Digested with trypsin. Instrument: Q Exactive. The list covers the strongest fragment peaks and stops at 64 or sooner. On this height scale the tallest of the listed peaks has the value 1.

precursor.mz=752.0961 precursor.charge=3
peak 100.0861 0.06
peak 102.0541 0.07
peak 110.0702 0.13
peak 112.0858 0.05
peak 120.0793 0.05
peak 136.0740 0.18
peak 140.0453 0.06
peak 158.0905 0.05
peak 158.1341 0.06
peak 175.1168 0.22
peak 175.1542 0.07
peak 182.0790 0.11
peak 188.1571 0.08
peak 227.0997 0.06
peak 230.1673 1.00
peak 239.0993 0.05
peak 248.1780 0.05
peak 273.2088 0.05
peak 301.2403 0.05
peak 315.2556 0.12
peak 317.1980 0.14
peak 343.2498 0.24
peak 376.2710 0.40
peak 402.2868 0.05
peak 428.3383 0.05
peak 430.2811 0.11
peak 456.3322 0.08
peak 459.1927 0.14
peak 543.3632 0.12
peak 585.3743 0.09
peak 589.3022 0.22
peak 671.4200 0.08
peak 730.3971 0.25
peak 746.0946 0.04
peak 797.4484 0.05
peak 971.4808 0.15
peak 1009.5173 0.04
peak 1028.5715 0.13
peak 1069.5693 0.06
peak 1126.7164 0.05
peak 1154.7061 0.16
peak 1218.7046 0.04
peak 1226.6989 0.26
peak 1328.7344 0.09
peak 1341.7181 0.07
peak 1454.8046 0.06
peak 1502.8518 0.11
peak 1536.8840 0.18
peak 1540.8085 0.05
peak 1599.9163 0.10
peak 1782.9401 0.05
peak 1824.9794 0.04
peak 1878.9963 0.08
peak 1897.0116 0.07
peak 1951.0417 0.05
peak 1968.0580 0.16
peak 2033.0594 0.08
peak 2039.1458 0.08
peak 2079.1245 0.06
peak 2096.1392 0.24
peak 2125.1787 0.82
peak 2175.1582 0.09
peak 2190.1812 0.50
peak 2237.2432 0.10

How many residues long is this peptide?
A total of 13 residues.

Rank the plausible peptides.
[TMT6plex]-SILQEIDTNYK[TMT6plex]DK[TMT6plex], confident, 99%

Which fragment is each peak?
immonium E at 102.0541, immonium Y at 136.0740, whole tag at 230.1673, b1 at 317.1980, y1 at 376.2710, a2 at 402.2868, b2 at 430.2811, b3 at 543.3632, b4 at 671.4200, precursor-H2O+++ at 746.0946, b7 at 1028.5715, y6 at 1226.6989, y7 at 1341.7181, y8 at 1454.8046, y11 at 1824.9794, b12 at 1878.9963